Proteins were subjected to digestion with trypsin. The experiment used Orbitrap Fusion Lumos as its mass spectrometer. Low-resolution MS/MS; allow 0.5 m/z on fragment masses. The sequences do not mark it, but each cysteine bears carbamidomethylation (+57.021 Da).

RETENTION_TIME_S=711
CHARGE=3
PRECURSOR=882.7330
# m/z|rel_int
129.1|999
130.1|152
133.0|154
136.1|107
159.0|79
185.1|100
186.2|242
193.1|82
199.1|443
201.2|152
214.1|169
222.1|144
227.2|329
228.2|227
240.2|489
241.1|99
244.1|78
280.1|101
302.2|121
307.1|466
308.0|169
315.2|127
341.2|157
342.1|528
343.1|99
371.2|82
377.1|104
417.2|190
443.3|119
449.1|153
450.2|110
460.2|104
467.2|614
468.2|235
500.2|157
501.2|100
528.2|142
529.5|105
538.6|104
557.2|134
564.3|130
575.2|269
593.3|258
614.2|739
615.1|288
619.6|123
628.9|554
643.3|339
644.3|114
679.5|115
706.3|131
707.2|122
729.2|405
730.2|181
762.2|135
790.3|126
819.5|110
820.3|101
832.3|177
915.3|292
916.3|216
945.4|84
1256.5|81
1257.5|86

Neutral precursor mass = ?
It comes to 2645.177 Da, via (m/z − 1.00728) × 3.

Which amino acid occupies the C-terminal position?
K = lysine.

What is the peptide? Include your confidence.
EKGYDKELLNVTPEDWDFCCK
How sure: confident, 99%

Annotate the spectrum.
307.1 is y2, 467.2 is y3, 614.2 is y4, 729.2 is y5, 915.3 is y6, 1256.5 is y9, 628.9 is y9^2, 679.5 is y10^2, 315.2 is b3, 593.3 is b5, 129.1 is y1-H2O, 449.1 is y3-H2O, 460.2 is b4-H2O, 575.2 is b5-H2O, 832.3 is b7-H2O, 945.4 is b8-H2O, 136.1 is immonium Y, 159.0 is immonium W, 468.2 is y3 M+1, 615.1 is y4 M+1, 730.2 is y5 M+1, 916.3 is y6 M+1

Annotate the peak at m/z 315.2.
m/z 315.2 is due to b3, that is, the first 3 residues (EKG), charge 1+.

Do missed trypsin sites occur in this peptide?
The number of missed sites is 2: after K2 and K6.

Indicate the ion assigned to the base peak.
The peak at m/z 129.1 is the ion y1-H2O, which here means the last residue (K), charge 1+ after loss of water.